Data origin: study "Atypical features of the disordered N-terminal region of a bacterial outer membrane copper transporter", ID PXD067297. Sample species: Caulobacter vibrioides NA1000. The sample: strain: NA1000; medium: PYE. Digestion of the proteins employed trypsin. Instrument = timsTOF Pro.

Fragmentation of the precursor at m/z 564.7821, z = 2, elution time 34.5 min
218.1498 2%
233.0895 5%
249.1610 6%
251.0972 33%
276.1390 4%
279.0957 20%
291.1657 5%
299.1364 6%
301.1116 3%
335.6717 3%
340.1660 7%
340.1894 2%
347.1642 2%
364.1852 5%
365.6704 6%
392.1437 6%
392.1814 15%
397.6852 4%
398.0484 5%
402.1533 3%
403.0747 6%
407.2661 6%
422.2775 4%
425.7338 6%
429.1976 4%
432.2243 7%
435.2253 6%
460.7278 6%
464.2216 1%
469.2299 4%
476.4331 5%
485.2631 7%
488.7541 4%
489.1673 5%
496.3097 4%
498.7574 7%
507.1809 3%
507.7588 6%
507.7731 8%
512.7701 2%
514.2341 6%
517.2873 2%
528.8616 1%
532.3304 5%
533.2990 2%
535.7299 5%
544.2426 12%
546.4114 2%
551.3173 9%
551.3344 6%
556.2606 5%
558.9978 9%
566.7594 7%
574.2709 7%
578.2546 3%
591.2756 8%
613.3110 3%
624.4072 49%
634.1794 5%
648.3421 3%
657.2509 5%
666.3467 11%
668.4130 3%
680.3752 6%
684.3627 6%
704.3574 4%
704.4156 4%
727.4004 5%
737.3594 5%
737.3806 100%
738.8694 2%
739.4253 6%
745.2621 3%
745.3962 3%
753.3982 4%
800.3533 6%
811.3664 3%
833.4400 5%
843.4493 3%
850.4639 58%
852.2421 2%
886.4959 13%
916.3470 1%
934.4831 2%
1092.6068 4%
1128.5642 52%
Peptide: DYLADEFKK
Confidence in the match: near certain
Chemical formula: C52H77N11O17; Matched intensity: 37%; Cleavages seen: 5 of 8; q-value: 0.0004; Protein's organism: Caulobacter vibrioides; Specificity: one end was not made by the enzyme; Order not fixed by the main ion series: D1-Y2, F7-K9
Labelled peaks:
279.0957 b2
364.1852 a3
392.1437 internal DEF
392.1814 b3
422.2775 y3
425.7338 y7(2+)
429.1976 internal LADE
498.7574 y8-NH3(2+)
533.2990 y4-H2O
551.3173 y4
556.2606 precursor-NH3(2+)
578.2546 b5
648.3421 y5-H2O
666.3467 y5
737.3806 y6
833.4400 y7-NH3
850.4639 y7